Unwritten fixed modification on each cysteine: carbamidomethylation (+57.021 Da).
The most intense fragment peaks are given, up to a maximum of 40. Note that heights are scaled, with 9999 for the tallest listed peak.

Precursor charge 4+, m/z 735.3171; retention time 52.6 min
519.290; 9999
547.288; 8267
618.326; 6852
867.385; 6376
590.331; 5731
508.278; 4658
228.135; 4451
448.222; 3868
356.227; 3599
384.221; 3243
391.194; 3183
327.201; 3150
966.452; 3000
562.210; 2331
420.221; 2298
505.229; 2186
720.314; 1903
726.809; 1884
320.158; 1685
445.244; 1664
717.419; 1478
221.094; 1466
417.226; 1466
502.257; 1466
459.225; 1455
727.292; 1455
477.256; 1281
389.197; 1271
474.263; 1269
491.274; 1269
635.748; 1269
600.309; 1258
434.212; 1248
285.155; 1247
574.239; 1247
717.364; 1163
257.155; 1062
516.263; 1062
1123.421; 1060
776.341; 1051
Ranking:
1) GSHSHDMGGQEFVTVNCEVFENENSK, tentative, 60%
Precursor neutral mass: 2937.239 Da
Annotated peaks:
519.290; 9999 [none]
547.288; 8267 [none]
618.326; 6852 [none]
867.385; 6376 [y7]
590.331; 5731 [none]
508.278; 4658 [none]
228.135; 4451 [none]
448.222; 3868 [none]
356.227; 3599 [none]
384.221; 3243 [none]
391.194; 3183 [none]
327.201; 3150 [none]
966.452; 3000 [y8]
562.210; 2331 [b11 2+]
420.221; 2298 [none]
505.229; 2186 [internal EVFE]
720.314; 1903 [y6]
726.809; 1884 [none]
320.158; 1685 [none]
445.244; 1664 [none]
717.419; 1478 [none]
221.094; 1466 [none]
417.226; 1466 [none]
502.257; 1466 [none]
459.225; 1455 [none]
727.292; 1455 [b14-NH3 2+]
477.256; 1281 [none]
389.197; 1271 [none]
474.263; 1269 [none]
491.274; 1269 [none]
635.748; 1269 [b12 2+]
600.309; 1258 [none]
434.212; 1248 [none]
285.155; 1247 [none]
574.239; 1247 [none]
717.364; 1163 [none]
257.155; 1062 [none]
516.263; 1062 [none]
1123.421; 1060 [b11]
776.341; 1051 [b15-H2O 2+]

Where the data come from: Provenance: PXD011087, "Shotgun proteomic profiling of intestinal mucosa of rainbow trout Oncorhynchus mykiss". Species sampled: Oncorhynchus mykiss. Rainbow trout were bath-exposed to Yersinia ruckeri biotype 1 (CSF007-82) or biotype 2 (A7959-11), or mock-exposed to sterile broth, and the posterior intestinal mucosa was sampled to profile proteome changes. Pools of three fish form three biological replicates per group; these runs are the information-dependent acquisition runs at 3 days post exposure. Sample details: material: posterior intestinal mucosa; treatment: mock exposure (sterile tryptic soya broth); time: 3 days post exposure; extract: FASP tryptic digest. Enzymatic digestion was performed using trypsin. Acquired on TripleTOF 5600.